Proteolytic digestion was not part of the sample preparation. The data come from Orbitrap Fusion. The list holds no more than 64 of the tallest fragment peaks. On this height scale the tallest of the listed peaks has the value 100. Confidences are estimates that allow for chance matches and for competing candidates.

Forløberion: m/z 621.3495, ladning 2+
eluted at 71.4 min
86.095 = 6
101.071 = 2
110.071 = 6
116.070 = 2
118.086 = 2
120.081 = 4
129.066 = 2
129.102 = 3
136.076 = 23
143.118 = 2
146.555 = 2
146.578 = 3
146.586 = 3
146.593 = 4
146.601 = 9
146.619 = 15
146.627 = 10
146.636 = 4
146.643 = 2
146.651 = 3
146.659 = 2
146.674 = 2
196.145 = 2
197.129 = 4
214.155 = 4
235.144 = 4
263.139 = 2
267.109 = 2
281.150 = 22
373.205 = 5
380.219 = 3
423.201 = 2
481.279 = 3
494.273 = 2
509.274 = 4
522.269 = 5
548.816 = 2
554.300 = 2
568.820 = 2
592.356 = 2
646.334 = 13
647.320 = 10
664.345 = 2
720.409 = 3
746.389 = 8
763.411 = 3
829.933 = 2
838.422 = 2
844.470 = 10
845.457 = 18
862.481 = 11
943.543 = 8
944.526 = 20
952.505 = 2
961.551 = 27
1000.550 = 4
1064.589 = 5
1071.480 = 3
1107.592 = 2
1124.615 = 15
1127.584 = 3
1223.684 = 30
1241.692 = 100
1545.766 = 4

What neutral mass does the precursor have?
Computed: 1240.684 Da. Method: (m/z − 1.00728) × 2.

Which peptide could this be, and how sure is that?
QIGVEHVVVYV (0.99)

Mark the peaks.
{"1241.692": "p", "961.551": "b(9)", "136.076": "imm Y", "281.150": "y(2)", "944.526": "b(9)-NH3", "845.457": "b(8)-NH3", "1124.615": "b(10)", "646.334": "b(6)-H2O", "862.481": "b(8)", "647.320": "b(6)-NH3", "746.389": "b(7)-NH3", "110.071": "imm H", "86.095": "imm L/I", "373.205": "b(7)-H2O++", "214.155": "a(2)", "509.274": "b(5)-H2O", "1000.550": "y(9)", "481.279": "b(9)++", "763.411": "b(7)", "380.219": "y(3)", "1107.592": "b(10)-NH3", "423.201": "int GVEH", "664.345": "b(6)", "118.086": "y(1)", "263.139": "y(2)-H2O", "267.109": "int EH", "554.300": "b(10)-NH3++", "101.071": "a(1)"}

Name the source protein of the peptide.
Elongation factor Tu, mitochondrial (TUFM, P49411), residues 173 to 183.

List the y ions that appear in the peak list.
y1, y2, y3 and y9.

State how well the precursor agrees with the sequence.
Compared with the calculated m/z (621.3481), the error amounts to +2.3 ppm.